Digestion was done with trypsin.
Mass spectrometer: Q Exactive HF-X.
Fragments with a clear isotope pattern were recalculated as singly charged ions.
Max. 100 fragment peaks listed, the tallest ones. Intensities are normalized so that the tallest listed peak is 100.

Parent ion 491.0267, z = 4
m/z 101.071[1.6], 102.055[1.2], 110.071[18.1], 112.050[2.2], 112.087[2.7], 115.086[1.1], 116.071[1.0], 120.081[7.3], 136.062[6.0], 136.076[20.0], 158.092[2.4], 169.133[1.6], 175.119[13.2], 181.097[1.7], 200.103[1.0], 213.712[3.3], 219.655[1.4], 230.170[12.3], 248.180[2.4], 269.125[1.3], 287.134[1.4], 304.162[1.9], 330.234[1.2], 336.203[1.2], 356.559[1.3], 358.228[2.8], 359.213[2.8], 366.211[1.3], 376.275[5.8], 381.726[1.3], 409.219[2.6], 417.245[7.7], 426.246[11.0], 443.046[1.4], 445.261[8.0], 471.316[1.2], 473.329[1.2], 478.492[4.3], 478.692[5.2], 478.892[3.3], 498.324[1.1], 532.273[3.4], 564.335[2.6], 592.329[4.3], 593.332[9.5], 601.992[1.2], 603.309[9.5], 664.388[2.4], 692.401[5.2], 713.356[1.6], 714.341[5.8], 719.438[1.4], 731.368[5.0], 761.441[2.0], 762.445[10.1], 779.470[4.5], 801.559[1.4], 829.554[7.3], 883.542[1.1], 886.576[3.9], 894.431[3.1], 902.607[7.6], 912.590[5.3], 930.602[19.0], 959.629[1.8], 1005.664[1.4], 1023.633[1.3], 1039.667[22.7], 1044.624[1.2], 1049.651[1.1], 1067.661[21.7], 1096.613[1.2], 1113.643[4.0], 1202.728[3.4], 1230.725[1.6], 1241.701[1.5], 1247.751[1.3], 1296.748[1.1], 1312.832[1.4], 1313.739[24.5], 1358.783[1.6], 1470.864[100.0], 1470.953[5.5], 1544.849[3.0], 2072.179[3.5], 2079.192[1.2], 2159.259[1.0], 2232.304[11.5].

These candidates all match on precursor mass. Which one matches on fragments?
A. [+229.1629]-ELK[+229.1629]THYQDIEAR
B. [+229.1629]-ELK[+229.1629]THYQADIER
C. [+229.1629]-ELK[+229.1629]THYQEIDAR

Candidate B, [+229.1629]-ELK[+229.1629]THYQADIER. Matched b and y fragment ions: 11 for A, 15 for B and 12 for C.

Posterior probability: 0.99
Labelled peaks:
175.119: y1
304.162: y2
417.245: y3
532.273: y4
603.309: y5
731.368: y6
894.431: y7
359.213: b1
829.554: b3
930.602: b4
1067.661: b5
356.559: b5^3
1230.725: b6
1358.783: b7
1544.849: b9
158.092: y1-17
287.134: y2-17
713.356: y6-18
714.341: y6-17
912.590: b4-18
1049.651: b5-18
801.559: a3
902.607: a4
1039.667: a5
1202.728: a6
101.071: immonium Q
102.055: immonium E
110.071: immonium H
112.087: immonium R-17
136.076: immonium Y
230.170: intact tag